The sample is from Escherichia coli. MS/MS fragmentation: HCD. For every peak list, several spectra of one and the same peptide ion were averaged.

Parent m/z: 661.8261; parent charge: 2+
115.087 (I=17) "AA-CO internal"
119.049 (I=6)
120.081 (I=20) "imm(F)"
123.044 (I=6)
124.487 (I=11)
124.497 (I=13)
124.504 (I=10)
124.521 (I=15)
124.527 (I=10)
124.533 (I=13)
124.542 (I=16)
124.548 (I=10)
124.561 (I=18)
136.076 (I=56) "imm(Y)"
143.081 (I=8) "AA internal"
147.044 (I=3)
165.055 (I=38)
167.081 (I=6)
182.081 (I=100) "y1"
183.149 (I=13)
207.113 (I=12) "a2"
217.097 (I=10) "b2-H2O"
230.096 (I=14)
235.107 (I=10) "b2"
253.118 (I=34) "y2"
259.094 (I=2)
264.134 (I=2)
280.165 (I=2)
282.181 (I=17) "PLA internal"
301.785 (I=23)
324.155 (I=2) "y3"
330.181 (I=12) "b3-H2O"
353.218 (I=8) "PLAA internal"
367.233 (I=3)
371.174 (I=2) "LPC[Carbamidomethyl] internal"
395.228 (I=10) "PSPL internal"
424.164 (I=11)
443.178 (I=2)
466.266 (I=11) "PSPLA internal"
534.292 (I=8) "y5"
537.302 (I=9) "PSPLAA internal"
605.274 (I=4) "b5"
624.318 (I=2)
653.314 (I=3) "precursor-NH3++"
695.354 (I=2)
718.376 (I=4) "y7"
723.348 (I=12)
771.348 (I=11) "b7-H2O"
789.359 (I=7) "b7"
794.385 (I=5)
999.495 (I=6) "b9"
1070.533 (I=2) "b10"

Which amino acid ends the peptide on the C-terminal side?
Tyrosine, Y.

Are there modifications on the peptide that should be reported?
Yes, specifically carbamidomethylation on C5.

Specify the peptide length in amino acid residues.
It has 12 residues.

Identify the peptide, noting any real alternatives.
FSLPC[Carbamidomethyl]PSPLAAY
Assignment confidence: almost certain

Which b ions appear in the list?
b2, b5, b7, b9 and b10.

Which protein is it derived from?
Anthranilate synthase component 1 (trpE, P00895), residues 270 to 281.

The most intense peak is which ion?
Peak m/z 182.081 -> y1: the last residue (Y), charge 1+.

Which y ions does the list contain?
y1, y2, y3, y5 and y7.